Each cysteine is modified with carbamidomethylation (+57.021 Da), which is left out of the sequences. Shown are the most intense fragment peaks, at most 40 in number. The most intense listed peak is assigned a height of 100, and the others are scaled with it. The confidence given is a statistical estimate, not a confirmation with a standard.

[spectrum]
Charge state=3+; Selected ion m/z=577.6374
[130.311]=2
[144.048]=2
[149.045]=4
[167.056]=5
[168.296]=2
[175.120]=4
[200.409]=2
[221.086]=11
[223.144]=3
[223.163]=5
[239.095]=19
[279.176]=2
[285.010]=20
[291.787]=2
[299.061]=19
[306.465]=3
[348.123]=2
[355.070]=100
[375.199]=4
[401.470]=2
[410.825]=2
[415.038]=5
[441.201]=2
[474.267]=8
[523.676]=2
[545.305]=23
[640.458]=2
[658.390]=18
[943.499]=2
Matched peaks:
- y1 +R, 175.120
- y3 +AE, 375.199
- y4 +V, 474.267
- y5 +A, 545.305
- y6 +L, 658.390
- b4-H2O, 441.201
- internal SEM, 348.123
Top hit: ELSEMVVDAVLAVAER
Confidence in the match: high
Mods: none
Elemental formula: C74H127N19O26S
Error: -1.0 ppm
Matched intensity: 22%
Bonds covered: 5 of 15

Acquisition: Source species: Nitrososphaera viennensis EN76. Experimental condition: strain: EN76; material: cells; treatment: copper limitation (TETA chelator); time: 13 days; extract: TRIzol protein extract. Digest: trypsin. Mass spectrometer used: Q Exactive Plus. These are deconvoluted peaks, so an ion of higher charge, the precursor included, can appear at its 1+ m/z.